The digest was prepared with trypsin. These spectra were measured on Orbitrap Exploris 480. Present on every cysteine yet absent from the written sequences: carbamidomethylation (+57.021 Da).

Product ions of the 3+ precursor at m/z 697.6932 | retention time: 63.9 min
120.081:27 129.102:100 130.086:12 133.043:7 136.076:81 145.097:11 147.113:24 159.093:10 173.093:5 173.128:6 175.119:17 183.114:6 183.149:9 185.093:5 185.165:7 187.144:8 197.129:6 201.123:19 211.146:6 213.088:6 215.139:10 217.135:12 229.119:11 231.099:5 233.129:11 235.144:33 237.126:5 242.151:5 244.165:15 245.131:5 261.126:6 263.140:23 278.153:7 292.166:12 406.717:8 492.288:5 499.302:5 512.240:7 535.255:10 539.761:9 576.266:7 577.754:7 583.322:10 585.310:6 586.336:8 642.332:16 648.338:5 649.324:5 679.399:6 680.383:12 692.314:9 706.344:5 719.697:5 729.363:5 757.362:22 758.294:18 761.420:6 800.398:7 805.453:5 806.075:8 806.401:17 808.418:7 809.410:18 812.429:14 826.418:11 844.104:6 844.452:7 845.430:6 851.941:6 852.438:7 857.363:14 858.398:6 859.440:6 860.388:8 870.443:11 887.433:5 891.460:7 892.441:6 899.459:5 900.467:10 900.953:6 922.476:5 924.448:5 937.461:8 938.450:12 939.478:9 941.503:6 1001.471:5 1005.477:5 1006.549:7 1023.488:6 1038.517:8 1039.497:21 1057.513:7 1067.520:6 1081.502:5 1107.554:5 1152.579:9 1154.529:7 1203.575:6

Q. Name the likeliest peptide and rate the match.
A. YKPPPNELLTESTQ(deam)TLMK
Posterior probability: 0.95
Other candidates: none

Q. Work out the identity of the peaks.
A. 147.113 y_1, 278.153 y_2, 492.288 y_4, 809.410 y_7, 938.450 y_8, 1039.497 y_9, 1152.579 y_10, 851.941 y_15++, 900.467 y_16++, 292.166 b_2, 583.322 b_5, 826.418 b_7, 939.478 b_8, 800.398 b_14++, 129.102 y_1-H2O, 130.086 y_1-NH3, 261.126 y_2-NH3, 891.460 y_16-H2O++, 922.476 b_8-NH3, 535.255 int PPPNE, 648.338 int PPPNEL, 136.076 imm(Y), 852.438 y_15++ iso1

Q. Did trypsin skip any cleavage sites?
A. No site was missed.

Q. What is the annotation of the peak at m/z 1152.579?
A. The peak at m/z 1152.579 is the ion y_10, which here means the last 10 residues (LTESTQTLMK), charge 1+.

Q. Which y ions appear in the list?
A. y1, y2, y4, y7, y8, y9, y10, y15 and y16.